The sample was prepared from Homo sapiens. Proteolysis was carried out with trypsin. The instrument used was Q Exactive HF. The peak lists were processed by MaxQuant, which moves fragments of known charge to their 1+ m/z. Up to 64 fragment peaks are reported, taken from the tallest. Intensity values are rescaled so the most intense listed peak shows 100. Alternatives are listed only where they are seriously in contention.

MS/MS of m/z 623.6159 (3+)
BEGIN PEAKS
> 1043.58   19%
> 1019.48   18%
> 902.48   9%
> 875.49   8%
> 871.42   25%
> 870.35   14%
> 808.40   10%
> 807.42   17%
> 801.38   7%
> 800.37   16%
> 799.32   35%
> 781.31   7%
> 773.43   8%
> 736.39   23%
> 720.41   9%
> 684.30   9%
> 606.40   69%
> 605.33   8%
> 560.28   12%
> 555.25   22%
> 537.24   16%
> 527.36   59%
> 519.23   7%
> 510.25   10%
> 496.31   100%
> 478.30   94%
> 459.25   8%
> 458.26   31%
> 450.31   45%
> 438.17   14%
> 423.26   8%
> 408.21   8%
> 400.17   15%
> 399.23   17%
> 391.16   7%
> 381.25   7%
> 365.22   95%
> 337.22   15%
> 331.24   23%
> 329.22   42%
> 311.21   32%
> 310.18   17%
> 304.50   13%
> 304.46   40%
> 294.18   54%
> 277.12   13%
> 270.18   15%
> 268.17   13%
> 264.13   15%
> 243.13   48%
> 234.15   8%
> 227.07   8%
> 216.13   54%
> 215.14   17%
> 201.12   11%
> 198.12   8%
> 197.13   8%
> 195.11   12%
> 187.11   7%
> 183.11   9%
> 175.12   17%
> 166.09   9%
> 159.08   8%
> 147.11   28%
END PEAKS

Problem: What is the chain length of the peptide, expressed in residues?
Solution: Length: 17 residues.

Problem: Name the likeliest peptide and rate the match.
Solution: SGHSSVEDAQATM(+15.99)ELYK 0.99

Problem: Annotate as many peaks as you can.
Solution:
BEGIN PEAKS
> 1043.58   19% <unknown>
> 1019.48   18% <unknown>
> 902.48   9% <unknown>
> 875.49   8% <unknown>
> 871.42   25% <y7>
> 870.35   14% <b9>
> 808.40   10% <unknown>
> 807.42   17% <unknown>
> 801.38   7% <unknown>
> 800.37   16% <y6>
> 799.32   35% <b8>
> 781.31   7% <b8-H2O>
> 773.43   8% <unknown>
> 736.39   23% <y6-CH4SO>
> 720.41   9% <unknown>
> 684.30   9% <b7>
> 606.40   69% <unknown>
> 605.33   8% <unknown>
> 560.28   12% <unknown>
> 555.25   22% <b6>
> 537.24   16% <b6-H2O>
> 527.36   59% <unknown>
> 519.23   7% <unknown>
> 510.25   10% <unknown>
> 496.31   100% <unknown>
> 478.30   94% <unknown>
> 459.25   8% <unknown>
> 458.26   31% <unknown>
> 450.31   45% <unknown>
> 438.17   14% <b5-H2O>
> 423.26   8% <y3>
> 408.21   8% <unknown>
> 400.17   15% <b8++>
> 399.23   17% <unknown>
> 391.16   7% <b8-H2O++>
> 381.25   7% <unknown>
> 365.22   95% <unknown>
> 337.22   15% <unknown>
> 331.24   23% <unknown>
> 329.22   42% <unknown>
> 311.21   32% <unknown>
> 310.18   17% <y2>
> 304.50   13% <unknown>
> 304.46   40% <unknown>
> 294.18   54% <unknown>
> 277.12   13% <unknown>
> 270.18   15% <unknown>
> 268.17   13% <unknown>
> 264.13   15% <unknown>
> 243.13   48% <unknown>
> 234.15   8% <unknown>
> 227.07   8% <unknown>
> 216.13   54% <unknown>
> 215.14   17% <unknown>
> 201.12   11% <unknown>
> 198.12   8% <unknown>
> 197.13   8% <unknown>
> 195.11   12% <unknown>
> 187.11   7% <unknown>
> 183.11   9% <unknown>
> 175.12   17% <unknown>
> 166.09   9% <unknown>
> 159.08   8% <unknown>
> 147.11   28% <y1>
END PEAKS